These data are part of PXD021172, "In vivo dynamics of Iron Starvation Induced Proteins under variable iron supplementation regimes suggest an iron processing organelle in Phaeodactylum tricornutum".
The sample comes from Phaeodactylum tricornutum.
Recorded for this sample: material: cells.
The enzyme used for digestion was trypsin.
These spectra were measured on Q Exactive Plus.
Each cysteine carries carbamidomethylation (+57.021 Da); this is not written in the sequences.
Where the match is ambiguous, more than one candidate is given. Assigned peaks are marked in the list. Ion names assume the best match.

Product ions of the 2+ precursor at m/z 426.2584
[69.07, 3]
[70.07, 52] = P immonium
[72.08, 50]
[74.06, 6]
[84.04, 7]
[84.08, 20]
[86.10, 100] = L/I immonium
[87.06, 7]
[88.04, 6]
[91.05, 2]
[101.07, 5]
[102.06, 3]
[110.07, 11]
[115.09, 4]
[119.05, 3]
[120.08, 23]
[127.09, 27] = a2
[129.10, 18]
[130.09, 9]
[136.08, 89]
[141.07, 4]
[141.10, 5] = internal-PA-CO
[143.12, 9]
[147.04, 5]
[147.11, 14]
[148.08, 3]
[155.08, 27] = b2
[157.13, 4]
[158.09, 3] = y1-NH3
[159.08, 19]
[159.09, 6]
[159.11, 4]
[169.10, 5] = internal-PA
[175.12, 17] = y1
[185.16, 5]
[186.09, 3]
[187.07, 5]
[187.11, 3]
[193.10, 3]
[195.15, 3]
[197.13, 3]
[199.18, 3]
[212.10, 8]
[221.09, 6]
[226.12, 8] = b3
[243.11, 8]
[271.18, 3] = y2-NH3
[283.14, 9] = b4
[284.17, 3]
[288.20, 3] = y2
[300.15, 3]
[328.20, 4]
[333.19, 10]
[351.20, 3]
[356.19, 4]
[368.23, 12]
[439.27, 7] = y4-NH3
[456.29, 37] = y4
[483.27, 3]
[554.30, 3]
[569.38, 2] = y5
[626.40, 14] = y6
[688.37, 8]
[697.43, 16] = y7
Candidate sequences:
1. GPAGIPALR (confidence 99%)
Mods: none
Formula: C38H66N12O10
Cleavages seen: 6 of 8
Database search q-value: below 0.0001
Observed mass: 850.502 Da